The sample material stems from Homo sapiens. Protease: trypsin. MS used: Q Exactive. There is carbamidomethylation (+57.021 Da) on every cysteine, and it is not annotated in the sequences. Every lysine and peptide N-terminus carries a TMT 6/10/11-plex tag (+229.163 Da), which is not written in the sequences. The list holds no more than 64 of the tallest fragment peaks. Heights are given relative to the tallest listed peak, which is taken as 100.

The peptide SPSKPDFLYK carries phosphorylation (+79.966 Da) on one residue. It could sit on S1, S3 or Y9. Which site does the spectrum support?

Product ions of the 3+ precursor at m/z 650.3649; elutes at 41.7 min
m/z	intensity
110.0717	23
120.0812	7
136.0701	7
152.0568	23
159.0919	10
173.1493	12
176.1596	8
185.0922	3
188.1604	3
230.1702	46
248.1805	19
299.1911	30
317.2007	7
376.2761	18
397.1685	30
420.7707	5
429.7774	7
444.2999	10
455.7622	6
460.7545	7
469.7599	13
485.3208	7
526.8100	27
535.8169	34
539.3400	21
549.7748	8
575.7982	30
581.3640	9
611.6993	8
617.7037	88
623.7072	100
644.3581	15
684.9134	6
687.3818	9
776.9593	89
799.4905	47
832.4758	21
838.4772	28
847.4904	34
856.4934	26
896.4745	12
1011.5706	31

The modification is on S1: S[Phospho]PSKPDFLYK. A modification at S1 accounts for b1 at 397.1685 and y9 2+ at 776.9593, whereas one at S3 does not. Evidence: y9 2+ at 776.9593, y4 at 799.4905 and y6 at 1011.5706. Fits S1. Does not fit Y9.

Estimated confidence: 0.99
Labelled peaks:
| m/z | ion |
|---|---|
| 120.0812 | imm. F |
| 185.0922 | internal PS |
| 230.1702 | cleaved tag |
| 376.2761 | y1 |
| 397.1685 | b1 |
| 420.7707 | b4-H3PO4 2+ |
| 460.7545 | b4-H2O 2+ |
| 469.7599 | b4 2+ |
| 526.8100 | b6-H3PO4 2+ |
| 539.3400 | y2 |
| 575.7982 | b6 2+ |
| 617.7037 | precursor-H3PO4 3+ |
| 644.3581 | precursor-H2O 3+ |
| 684.9134 | y7 2+ |
| 776.9593 | y9 2+ |
| 799.4905 | y4 |
| 1011.5706 | y6 |